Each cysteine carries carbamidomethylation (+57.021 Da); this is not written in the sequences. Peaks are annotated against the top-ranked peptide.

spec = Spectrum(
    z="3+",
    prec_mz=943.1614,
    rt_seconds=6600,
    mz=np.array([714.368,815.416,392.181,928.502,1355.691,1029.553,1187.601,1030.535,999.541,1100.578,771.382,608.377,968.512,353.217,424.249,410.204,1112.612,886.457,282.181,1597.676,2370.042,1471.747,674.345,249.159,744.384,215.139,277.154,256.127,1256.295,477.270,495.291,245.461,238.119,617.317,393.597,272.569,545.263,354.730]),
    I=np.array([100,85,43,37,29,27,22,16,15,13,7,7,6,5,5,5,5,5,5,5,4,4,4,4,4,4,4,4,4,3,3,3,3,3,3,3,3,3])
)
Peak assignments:
- y5, 714.368
- y6, 815.416
- b3, 392.181
- b9, 928.502
- y12, 1355.691
- y8, 1029.553
- y10, 1187.601
- b10, 999.541
- y9, 1100.578
- y14 2+, 771.382
- internal PALA, 353.217
- internal LPA, 282.181
- a2, 249.159
- internal TI, 215.139
- b2, 277.154
- internal PAS, 256.127
- internal PALAAA, 495.291
- internal PAS-H2O, 238.119
- y4, 617.317
Proposed peptide: IYDLPALAAALSSADPASATITPWQQR
Assignment confidence: 90%
Modifications: none; Elemental formula: C127H199N33O40; Precursor error: +2.5 ppm; Intensity explained: 82%; Bonds covered: 12 of 26; Source protein: Mitotic checkpoint protein BUB3 (SMACR_04766, A0A8S9A0V2); Residues the ladder does not order: I1-Y2, L4-A9, L11-S13, A14-D15, P16-A17, T20-I21, W24-R27

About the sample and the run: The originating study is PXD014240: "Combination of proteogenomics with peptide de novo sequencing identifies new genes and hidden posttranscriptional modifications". The analysed material came from Sordaria macrospora. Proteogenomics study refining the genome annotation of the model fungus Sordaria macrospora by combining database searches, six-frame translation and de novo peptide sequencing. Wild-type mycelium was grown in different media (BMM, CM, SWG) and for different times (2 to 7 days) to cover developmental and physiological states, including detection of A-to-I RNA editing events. The sample was digested using trypsin.